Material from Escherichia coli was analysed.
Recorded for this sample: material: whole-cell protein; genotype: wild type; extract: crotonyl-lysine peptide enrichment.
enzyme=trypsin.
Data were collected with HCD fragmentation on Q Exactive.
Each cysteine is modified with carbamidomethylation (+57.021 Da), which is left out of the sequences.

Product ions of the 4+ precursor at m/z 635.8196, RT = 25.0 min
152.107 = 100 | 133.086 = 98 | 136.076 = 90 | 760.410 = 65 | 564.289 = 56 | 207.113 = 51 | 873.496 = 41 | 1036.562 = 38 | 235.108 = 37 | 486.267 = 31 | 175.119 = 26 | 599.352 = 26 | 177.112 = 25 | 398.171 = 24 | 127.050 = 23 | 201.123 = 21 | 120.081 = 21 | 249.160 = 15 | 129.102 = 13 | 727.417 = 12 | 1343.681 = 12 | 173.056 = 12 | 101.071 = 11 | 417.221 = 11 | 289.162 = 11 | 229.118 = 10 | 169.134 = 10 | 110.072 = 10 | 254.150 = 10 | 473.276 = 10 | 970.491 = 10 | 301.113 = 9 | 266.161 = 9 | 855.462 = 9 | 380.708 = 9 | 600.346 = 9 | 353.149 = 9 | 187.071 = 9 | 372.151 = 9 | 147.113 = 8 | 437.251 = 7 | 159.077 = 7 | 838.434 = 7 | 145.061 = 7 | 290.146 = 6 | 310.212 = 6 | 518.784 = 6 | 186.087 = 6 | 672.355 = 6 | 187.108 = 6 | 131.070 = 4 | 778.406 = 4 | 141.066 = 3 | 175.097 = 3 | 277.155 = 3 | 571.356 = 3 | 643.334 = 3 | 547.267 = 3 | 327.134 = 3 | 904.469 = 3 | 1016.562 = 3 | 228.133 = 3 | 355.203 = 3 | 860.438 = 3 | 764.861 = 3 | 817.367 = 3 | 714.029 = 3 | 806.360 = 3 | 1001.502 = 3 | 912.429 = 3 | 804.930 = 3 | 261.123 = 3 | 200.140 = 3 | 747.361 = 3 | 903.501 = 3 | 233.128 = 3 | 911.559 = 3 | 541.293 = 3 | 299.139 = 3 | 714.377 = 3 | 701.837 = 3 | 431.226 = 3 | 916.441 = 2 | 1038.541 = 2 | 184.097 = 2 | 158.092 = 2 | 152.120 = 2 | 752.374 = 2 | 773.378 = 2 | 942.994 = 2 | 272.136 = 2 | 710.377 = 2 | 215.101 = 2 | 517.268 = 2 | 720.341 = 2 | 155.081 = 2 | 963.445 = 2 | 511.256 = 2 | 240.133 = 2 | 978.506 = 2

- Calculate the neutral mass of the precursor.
  2539.249 Da. Working: subtract the proton mass 1.00728 from the m/z, then multiply by 4.

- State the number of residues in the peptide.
  It has 21 residues.

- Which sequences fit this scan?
  1) GDIDANAFQHKPYLDQQLK(+68.03)DR: 99%

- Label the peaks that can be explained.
  imm(Q) at 101.071 | imm(H) at 110.072 | imm(F) at 120.081 | imm(Y) at 136.076 | a2 at 145.061 | y1-17 at 158.092 | b2 at 173.056 | y1 at 175.119 | y2-18 at 272.136 | y2 at 290.146 | internal DAN at 301.113 | y5-18^2 at 355.203 | internal DQQ at 372.151 | y3 at 486.267 | y4 at 599.352 | y10^2 at 672.355 | y5-17 at 710.377 | y17^3 at 714.029 | b13-18^2 at 720.341 | y5 at 727.417 | y18^3 at 752.374 | y12^2 at 804.930 | y6-17 at 838.434 | y6 at 855.462 | y13-17^2 at 860.438 | y7 at 970.491 | y10 at 1343.681

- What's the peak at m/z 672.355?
  What appears at m/z 672.355 is y10^2, namely the last 10 residues (PYLDQQLKDR), charge 2+.